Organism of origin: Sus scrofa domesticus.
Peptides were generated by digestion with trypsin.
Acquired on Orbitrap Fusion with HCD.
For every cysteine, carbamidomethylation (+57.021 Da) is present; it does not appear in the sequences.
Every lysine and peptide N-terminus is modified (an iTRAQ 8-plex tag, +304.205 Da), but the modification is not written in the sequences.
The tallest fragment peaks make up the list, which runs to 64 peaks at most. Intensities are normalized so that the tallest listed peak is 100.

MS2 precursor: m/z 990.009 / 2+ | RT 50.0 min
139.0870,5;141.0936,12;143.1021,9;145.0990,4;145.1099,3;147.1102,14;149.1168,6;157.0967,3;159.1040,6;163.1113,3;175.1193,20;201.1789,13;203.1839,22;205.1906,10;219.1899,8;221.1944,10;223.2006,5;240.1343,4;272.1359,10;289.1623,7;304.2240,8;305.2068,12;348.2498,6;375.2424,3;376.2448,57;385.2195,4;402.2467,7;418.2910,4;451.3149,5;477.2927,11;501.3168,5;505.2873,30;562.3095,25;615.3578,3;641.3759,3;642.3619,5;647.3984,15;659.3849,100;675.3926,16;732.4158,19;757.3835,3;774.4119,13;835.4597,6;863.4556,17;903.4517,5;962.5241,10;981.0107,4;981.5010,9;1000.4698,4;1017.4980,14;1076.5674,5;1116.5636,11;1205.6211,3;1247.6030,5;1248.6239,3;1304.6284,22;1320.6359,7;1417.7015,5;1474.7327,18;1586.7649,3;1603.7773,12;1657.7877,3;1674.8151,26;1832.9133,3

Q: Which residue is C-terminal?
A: Residue: arginine (R).

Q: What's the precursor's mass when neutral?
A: Applying (m/z − 1.00728) × 2 yields 1978.003 Da.

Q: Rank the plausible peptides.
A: {"AEGLGMVNEDGTVINR": "very high, 99%"}

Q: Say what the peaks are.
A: y6 = 659.3849; b1 = 376.2448; b2 = 505.2873; b3 = 562.3095; y12 = 1304.6284; y1 = 175.1193; b5 = 732.4158; y14 = 1474.7327; b6 = 863.4556; b4 = 675.3926; a4 = 647.3984; y9 = 1017.4980; y7 = 774.4119; y15 = 1603.7773; y10 = 1116.5636; a2 = 477.2927; y2-17 = 272.1359; b7 = 962.5241; p-17^2 = 981.5010; y2 = 289.1623; y3 = 402.2467; b10 = 1320.6359; a1 = 348.2498; a6 = 835.4597; y11 = 1247.6030; y8 = 903.4517; y4 = 501.3168; b8 = 1076.5674; y6-17 = 642.3619; y13 = 1417.7015; y9-17 = 1000.4698; y3-17 = 385.2195; p-18^2 = 981.0107; y6-18 = 641.3759; y7-17 = 757.3835; y15-17 = 1586.7649; b9 = 1205.6211